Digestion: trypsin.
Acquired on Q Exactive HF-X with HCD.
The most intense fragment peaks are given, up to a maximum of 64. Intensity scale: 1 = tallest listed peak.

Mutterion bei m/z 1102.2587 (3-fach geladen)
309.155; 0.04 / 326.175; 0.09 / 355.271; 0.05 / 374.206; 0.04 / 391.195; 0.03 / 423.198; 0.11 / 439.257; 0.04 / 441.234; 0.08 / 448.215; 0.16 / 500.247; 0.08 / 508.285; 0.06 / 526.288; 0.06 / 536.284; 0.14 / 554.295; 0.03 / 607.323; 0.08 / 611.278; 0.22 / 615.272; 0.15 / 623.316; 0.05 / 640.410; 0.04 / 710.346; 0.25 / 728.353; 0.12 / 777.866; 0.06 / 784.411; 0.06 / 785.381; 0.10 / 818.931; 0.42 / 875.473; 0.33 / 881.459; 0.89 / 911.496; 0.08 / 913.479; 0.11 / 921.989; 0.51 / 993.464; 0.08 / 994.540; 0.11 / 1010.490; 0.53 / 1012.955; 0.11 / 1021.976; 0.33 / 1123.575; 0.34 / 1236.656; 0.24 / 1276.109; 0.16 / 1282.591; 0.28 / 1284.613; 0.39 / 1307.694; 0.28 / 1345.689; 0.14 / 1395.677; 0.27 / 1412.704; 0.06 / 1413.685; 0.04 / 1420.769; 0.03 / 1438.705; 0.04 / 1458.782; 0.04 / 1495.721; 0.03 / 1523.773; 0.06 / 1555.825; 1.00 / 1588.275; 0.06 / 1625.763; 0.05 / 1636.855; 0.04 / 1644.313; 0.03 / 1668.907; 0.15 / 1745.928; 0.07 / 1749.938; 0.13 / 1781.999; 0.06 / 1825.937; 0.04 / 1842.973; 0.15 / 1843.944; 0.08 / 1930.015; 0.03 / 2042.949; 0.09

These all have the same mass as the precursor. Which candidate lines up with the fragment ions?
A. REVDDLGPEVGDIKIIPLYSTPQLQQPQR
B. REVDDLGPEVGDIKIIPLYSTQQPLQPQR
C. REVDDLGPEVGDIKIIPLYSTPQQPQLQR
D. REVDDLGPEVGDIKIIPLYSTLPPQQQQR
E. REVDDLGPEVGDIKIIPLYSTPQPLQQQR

The answer is D.

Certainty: 99%
Interpreted peaks:
internal-IKI	355.271
internal-PLY	374.206
y7++	441.234
b4	500.247
b5	615.272
b6-H2O	710.346
b6	728.353
y6	784.411
b7	785.381
b15++	818.931
b16++	875.473
y7	881.459
b9-H2O	993.464
y8	994.540
b12	1282.591
y11	1345.689
b13	1395.677
y12	1458.782
b14	1523.773
y13	1555.825
b15	1636.855
y14	1668.907
b16	1749.938
y15	1781.999